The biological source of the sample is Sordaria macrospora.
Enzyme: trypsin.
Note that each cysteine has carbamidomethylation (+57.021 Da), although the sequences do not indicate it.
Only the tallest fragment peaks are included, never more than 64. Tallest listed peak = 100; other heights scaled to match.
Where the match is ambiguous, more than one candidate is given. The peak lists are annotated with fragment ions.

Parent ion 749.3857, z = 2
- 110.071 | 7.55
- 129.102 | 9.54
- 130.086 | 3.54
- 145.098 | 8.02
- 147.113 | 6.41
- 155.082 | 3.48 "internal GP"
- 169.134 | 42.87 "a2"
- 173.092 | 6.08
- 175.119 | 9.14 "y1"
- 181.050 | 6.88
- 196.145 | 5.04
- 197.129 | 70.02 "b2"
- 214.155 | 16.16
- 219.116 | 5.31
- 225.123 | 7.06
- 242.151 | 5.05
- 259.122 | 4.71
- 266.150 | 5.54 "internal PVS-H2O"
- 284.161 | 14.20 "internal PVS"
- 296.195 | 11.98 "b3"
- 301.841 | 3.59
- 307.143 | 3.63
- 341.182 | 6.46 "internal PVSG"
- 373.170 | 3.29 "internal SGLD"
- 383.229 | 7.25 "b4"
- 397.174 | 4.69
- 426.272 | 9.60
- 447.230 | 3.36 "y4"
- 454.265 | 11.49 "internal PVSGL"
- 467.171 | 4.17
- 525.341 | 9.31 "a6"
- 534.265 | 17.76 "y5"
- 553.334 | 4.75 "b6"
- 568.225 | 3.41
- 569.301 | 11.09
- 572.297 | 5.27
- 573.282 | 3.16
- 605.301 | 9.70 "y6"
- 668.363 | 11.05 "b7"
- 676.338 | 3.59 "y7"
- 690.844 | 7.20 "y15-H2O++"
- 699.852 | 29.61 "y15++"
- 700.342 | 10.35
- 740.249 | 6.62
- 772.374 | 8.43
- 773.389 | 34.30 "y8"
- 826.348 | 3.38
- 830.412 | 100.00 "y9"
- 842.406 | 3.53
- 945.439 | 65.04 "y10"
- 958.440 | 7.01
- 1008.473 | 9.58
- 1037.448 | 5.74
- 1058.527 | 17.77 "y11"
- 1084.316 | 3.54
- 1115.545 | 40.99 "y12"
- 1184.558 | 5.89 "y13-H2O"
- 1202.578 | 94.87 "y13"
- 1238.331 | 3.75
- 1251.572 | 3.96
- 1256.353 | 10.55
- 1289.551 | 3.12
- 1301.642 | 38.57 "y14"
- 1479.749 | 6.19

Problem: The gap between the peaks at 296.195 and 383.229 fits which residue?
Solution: A gap of 87.034 fits serine (S), residue mass 87.032.

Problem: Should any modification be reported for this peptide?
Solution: No modifications to list.

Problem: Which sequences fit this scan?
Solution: VPVSGLDGPAASTGNR 99%

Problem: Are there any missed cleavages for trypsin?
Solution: None.

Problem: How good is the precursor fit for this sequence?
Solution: Calculated m/z 749.3864 implies an error of -1.0 ppm.